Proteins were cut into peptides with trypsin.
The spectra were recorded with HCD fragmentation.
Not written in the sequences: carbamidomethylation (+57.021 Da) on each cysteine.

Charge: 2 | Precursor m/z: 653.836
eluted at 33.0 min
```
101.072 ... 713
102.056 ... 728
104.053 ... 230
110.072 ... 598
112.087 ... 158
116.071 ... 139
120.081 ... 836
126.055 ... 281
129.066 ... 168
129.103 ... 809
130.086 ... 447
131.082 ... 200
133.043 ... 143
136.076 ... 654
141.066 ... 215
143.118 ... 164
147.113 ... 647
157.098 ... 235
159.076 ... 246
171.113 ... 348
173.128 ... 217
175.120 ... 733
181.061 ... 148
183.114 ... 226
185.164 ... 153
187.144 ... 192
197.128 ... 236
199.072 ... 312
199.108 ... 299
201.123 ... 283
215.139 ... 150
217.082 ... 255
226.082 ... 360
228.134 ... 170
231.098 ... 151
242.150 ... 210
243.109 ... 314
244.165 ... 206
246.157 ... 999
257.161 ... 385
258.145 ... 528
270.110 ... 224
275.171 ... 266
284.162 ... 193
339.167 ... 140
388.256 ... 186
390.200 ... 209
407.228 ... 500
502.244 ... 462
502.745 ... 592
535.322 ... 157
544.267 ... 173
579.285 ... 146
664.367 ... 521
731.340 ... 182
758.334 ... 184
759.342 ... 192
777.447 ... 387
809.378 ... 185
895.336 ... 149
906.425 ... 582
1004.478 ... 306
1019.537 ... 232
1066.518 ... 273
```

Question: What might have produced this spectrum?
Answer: ASENQIEFIQK
Confidence: confident
Lower-ranked matches: none close

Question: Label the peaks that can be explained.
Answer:
- 147.113: y1
- 275.171: y2
- 388.256: y3
- 535.322: y4
- 664.367: y5
- 777.447: y6
- 1019.537: y8
- 159.076: b2
- 129.103: y1-H2O
- 130.086: y1-NH3
- 257.161: y2-H2O
- 258.145: y2-NH3
- 141.066: b2-H2O
- 270.110: b3-H2O
- 131.082: a2
- 390.200: int(IEF)
- 101.072: immonium Q
- 102.056: immonium E
- 120.081: immonium F

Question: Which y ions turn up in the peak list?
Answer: y1, y2, y3, y4, y5, y6 and y8.

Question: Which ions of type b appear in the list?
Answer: b2.

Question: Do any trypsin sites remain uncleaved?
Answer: It has none.

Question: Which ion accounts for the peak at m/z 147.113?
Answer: What appears at m/z 147.113 is y1, namely the last residue (K), charge 1+.